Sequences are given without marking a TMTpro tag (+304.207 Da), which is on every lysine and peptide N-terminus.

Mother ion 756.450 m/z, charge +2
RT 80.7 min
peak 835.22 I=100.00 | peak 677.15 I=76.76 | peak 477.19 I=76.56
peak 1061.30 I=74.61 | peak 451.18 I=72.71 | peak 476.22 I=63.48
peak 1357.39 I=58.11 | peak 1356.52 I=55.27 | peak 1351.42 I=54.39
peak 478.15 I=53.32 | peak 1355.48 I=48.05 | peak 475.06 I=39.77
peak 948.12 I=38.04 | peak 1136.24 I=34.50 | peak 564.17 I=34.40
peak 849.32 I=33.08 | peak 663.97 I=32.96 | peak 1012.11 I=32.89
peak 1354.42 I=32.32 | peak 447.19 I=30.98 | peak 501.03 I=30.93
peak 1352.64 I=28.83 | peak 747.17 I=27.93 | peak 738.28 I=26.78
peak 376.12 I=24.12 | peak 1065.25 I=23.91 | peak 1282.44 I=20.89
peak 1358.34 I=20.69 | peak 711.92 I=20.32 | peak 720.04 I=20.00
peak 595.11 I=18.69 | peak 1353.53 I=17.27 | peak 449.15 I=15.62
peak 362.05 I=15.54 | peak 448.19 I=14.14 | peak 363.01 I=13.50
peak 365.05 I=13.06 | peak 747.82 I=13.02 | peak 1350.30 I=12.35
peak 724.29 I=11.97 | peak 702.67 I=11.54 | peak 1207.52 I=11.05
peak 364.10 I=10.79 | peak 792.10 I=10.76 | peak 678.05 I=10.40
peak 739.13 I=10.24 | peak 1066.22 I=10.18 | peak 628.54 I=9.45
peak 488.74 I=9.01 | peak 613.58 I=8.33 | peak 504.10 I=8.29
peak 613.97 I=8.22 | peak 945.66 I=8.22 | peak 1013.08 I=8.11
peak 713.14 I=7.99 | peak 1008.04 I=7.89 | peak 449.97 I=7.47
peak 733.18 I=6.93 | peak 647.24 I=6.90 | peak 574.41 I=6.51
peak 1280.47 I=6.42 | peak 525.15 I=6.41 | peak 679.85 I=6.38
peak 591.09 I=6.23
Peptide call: AAGSEDIIK
Certainty: 99%
Lower-ranked matches: none
Formula: C54[13C]14H116N12[15N]4O21
Calculated mass: 1510.8852 Da
Matched intensity: 41%
Backbone bonds with an ion: 8 of 8
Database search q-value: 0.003
Cleavage: one end was not made by the enzyme
Order not shown by the fragments: none
Peak assignments: b6 835.22, y3 677.15, b8 1061.30, y1 451.18, a3 476.22, b7 948.12, y8 1136.24, y2 564.17, b2 447.19, p-18^2 747.17, b1 376.12, y7 1065.25, b5 720.04, y4 792.10, y3 M+1 678.05, y7 M+1 1066.22, b3 504.10, b4 591.09

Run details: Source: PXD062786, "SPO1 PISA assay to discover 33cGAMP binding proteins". This sample is of Bacillus phage SPO1 origin. The sample: material: phage-infected cell lysate; extract: soluble protein after heat treatment (PISA); multiplexed conditions: buffer control, 3′3′-cGAMP 200 µM, 3′3′-cGG 200 µM; heat gradient 48–58 °C. Digest: trypsin. The spectra come from Orbitrap Eclipse, and fragmentation was by CID. Fragment m/z values are accurate only to about 0.5.